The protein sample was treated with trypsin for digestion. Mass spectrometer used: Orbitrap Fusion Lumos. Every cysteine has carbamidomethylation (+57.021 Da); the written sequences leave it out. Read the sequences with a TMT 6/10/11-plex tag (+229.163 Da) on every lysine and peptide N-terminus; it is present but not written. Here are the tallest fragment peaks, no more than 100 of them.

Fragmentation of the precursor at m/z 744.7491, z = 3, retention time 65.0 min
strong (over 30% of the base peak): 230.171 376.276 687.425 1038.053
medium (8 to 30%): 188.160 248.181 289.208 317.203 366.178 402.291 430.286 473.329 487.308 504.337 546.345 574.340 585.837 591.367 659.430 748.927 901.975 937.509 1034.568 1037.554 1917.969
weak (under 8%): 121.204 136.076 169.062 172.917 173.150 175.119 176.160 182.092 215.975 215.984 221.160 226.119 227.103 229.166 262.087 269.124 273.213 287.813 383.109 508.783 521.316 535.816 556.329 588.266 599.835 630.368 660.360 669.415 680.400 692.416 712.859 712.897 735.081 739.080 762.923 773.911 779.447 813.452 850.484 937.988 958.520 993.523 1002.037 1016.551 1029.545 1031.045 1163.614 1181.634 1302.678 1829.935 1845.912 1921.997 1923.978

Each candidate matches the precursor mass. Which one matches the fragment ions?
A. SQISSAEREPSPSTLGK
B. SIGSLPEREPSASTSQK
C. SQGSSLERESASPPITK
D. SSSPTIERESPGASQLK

B: SIGSLPEREPSASTSQK. b and y ions that find a matching peak: 3 for A, 18 for B, 3 for C and 3 for D.

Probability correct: 99%
Identified fragments: 227.103 [int PE] | 230.171 [whole tag] | 289.208 [a1] | 317.203 [b1] | 376.276 [y1] | 402.291 [a2] | 430.286 [b2] | 487.308 [b3] | 504.337 [y2] | 508.783 [y8-H2O++] | 546.345 [a4] | 556.329 [b4-H2O] | 574.340 [b4] | 591.367 [y3] | 599.835 [b9++] | 659.430 [a5] | 660.360 [y10++] | 669.415 [b5-H2O] | 687.425 [b5] | 692.416 [y4] | 779.447 [y5] | 850.484 [y6] | 901.975 [y15++] | 937.509 [y7] | 958.520 [y16++] | 1016.551 [y8-H2O] | 1034.568 [y8] | 1163.614 [y9] | 1181.634 [b9-NH3] | 1302.678 [y10-NH3]